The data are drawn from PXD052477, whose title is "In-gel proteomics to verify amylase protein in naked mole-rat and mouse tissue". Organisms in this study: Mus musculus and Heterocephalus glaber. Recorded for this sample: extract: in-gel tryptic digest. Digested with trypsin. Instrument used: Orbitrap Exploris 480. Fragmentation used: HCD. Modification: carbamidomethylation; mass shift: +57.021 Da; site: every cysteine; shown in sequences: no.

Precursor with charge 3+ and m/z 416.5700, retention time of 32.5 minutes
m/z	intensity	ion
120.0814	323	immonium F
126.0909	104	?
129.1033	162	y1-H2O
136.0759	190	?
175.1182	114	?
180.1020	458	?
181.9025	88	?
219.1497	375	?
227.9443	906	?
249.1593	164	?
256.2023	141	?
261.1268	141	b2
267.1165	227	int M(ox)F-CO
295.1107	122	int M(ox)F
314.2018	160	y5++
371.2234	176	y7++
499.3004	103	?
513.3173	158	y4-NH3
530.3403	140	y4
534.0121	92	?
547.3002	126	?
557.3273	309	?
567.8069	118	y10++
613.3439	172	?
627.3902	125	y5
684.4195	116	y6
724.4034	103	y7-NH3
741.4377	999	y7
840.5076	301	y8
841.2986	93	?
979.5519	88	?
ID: IM(ox)FVGGPNIRK (0.99)
Formula: C56H94N16O14S | Monoisotopic mass: 1246.6856 Da | Error: +2.0 ppm | Bond coverage: 7 of 10 | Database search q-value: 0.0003 | From protein: 3-hydroxyanthranilate 3,4-dioxygenase (Haao, A0AAX6NY29) | Location: 34-44 | Neutral mass: 1246.688 Da | Stretches of unproven order: N8-K11